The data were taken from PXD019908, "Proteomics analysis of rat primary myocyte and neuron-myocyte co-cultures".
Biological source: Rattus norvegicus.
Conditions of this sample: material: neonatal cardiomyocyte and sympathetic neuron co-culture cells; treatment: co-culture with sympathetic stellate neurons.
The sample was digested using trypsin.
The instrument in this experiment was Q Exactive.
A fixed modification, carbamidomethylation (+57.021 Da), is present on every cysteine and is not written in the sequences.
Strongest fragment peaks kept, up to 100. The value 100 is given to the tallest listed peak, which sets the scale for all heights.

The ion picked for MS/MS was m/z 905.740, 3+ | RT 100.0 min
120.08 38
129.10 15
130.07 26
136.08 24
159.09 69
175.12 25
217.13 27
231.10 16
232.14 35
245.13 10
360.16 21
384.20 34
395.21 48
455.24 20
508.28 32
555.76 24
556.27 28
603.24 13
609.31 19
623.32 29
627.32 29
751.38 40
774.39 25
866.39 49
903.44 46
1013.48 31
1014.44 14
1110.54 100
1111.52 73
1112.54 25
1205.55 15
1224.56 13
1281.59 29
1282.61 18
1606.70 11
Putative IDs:
  VFHATAFEWDTEGNPFDQDIYGR 99%
Cleavages seen: 16 of 22; From protein: Serpin H1 (Serpinh1, P29457); Protein positions: 350-372; Measured neutral mass: 2714.198 Da; Termini: one end was not made by the enzyme
Identified fragments:
mz,ion
120.08,immonium F
136.08,immonium Y
159.09,immonium W
175.12,y1
217.13,internal PF-CO
231.10,internal TE
232.14,y2
245.13,internal PF
360.16,internal PFD
384.20,b3
395.21,y3
455.24,b4
508.28,y4
555.76,y9^2
603.24,internal PFDQD
609.31,b6-H2O
623.32,y5
627.32,b6
751.38,y6
774.39,b7
866.39,y7
903.44,b8
1013.48,y8
1110.54,y9
1224.56,y10
1281.59,y11